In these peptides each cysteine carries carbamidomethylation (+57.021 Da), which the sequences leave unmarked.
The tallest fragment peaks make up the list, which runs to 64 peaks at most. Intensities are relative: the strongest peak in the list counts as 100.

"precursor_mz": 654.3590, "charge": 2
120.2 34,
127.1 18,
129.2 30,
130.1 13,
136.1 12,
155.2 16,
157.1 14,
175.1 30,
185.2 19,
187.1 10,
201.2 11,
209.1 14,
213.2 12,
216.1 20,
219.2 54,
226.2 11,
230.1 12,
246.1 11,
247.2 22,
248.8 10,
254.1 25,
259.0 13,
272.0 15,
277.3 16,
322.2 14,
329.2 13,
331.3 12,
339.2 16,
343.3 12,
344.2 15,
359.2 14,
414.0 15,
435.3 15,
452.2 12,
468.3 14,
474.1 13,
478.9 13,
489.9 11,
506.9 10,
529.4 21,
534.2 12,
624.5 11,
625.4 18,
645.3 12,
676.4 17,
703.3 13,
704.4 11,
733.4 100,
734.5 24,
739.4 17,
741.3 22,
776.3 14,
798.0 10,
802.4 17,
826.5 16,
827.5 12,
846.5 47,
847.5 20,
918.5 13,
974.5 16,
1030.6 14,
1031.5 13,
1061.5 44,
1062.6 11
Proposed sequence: FVSQLGFSVAPR
Match confidence: confident, 99%
Other contenders: n/a
Modified residues: none; Mass error: +0.1 ppm; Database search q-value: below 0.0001; Protein: Poly(A) polymerase PcnA (pcnB, I7GBZ5); Position in protein: 190-201; Taxon: Mycolicibacterium smegmatis; Measured neutral mass: 1306.703 Da; Residues the ladder does not order: F1-V2, S8-V9
Peak annotations:
- 175.1: y1
- 272.0: y2
- 343.3: y3
- 529.4: y5
- 676.4: y6
- 733.4: y7
- 846.5: y8
- 974.5: y9
- 1061.5: y10
- 247.2: b2
- 157.1: y1-H2O
- 254.1: y2-H2O
- 219.2: a2
- 645.3: precursor-H2O^2+
- 734.5: y7 iso1
- 847.5: y8 iso1
- 1062.6: y10 iso1

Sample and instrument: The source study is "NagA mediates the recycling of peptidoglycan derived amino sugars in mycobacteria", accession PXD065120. Organism(s): Mycolicibacterium smegmatis. Conditions of this sample: material: whole cells; medium: Middlebrook 7H9; time: mid-exponential phase (OD600 0.8); genotype: wild type. The enzyme used for digestion was trypsin. Measured on Orbitrap Fusion. Fragment m/z values are accurate only to about 0.5.